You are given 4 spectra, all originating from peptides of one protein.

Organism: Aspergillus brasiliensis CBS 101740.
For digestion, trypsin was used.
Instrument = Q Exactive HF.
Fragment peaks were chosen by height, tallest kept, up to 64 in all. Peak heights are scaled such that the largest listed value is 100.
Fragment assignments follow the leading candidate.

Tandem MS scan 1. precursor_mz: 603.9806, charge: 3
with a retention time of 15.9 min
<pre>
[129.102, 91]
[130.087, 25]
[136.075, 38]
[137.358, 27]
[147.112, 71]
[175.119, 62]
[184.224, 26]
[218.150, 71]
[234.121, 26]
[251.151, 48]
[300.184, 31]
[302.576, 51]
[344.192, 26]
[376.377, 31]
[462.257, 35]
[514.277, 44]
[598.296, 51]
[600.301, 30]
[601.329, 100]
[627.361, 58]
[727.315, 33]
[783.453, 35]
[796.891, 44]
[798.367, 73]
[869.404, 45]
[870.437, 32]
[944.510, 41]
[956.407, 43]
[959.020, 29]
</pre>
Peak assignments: y1 = 147.11, y2 = 218.15, y5 = 598.30, y7 = 798.37, y8 = 869.40, b4 = 514.28, b5 = 627.36, b7 = 783.45, b15^2+ = 796.89, y1-H2O = 129.10, y1-NH3 = 130.09, b9-H2O^2+ = 462.26
Putative peptide: RPM(+15.99)IIVGSAAAEHQDAK
Estimated probability: 0.99
Close rivals: none

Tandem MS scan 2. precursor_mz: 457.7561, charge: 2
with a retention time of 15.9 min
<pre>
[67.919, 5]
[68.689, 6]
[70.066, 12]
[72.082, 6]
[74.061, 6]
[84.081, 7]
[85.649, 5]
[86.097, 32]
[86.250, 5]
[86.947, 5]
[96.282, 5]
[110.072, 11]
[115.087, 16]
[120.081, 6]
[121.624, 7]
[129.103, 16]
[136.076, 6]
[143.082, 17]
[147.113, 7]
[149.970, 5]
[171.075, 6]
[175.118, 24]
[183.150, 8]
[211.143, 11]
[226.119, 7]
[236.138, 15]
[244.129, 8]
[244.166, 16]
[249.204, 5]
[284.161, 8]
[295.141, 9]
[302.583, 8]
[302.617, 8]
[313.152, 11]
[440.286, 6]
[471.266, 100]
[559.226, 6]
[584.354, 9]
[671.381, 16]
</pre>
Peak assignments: y1 = 175.12, y5 = 471.27, y5^2+ = 236.14, y6 = 584.35, y7 = 671.38, b2 = 143.08, b3 = 244.13, y6-NH3^2+ = 284.16, b3-H2O = 226.12, b4-H2O = 313.15, a2 = 115.09, internal LP-CO = 183.15, internal LP = 211.14, P immonium = 70.07, T immonium = 74.06, L/I immonium = 86.10
Putative peptide: AATSLPGAAR
Estimated probability: 0.99
Close rivals: none

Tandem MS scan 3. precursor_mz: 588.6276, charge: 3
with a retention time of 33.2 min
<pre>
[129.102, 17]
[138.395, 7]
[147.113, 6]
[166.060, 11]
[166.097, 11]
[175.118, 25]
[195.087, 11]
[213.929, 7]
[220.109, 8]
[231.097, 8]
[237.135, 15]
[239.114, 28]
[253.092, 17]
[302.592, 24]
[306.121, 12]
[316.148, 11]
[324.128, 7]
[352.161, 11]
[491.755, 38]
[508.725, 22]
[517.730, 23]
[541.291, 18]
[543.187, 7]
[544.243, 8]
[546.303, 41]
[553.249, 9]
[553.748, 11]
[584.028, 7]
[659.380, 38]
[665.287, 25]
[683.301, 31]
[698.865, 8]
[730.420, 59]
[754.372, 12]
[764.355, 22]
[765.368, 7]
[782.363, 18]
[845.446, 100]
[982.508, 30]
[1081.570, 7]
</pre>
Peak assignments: y1 = 175.12, y5 = 546.30, y6 = 659.38, y7 = 730.42, y8 = 845.45, y9 = 982.51, y9^2+ = 491.76, y10 = 1081.57, y10^2+ = 541.29, y13^2+ = 698.87, b2 = 239.11, b6 = 683.30, b7 = 782.36, b9^2+ = 517.73, b10^2+ = 553.25, y14-H2O^2+ = 754.37, b6-H2O = 665.29, b7-H2O = 764.36, b9-H2O^2+ = 508.73, b10-H2O^2+ = 544.24, internal TE = 231.10, internal VH = 237.14, internal HD = 253.09, internal SID = 316.15, internal HDA = 324.13, internal DVH = 352.16, b10^2+ isotope = 553.75
Putative peptide: HTESIDVHDALGSNIR
Estimated probability: 0.99
Close rivals: none

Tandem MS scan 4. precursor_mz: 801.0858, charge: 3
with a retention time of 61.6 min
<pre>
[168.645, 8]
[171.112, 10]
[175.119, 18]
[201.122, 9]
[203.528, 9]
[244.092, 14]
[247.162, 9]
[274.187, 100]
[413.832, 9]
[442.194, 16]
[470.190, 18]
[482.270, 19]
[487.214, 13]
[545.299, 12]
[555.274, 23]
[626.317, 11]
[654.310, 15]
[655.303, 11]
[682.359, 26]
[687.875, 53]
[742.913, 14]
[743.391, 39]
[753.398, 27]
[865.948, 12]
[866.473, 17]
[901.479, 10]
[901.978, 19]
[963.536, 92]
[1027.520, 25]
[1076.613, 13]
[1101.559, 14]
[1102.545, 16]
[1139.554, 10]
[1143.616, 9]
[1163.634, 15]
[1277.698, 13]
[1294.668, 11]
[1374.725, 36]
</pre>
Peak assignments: y1 = 175.12, y2 = 274.19, y5 = 545.30, y6 = 682.36, y7 = 753.40, y8 = 866.47, y9 = 963.54, y9^2+ = 482.27, y10 = 1076.61, y11 = 1163.63, y13 = 1277.70, y14 = 1374.73, y14^2+ = 687.88, y17^2+ = 865.95, y18^2+ = 901.48, b2 = 171.11, b5 = 487.21, b10 = 1027.52, y15-H2O^2+ = 742.91, y15-NH3^2+ = 743.39, b5-NH3 = 470.19, b7-NH3 = 654.31, internal SL = 201.12, internal DQ = 244.09, y18^2+ isotope = 901.98
Putative peptide: LGSDNLALDQPGGSLPIAHGVDVR
Estimated probability: 0.99
Close rivals: none

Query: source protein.
NADH-ubiquinone oxidoreductase 78 kDa subunit, mitochondrial (ASPBRDRAFT_131030, A0A1L9UC52).

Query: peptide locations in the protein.
HTESIDVHDALGSNIR (251-266), LGSDNLALDQPGGSLPIAHGVDVR (366-389), RPMIIVGSAAAEHQDAK (476-492), AATSLPGAAR (610-619).

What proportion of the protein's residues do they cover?
In residues: 67 of 737, or 9%.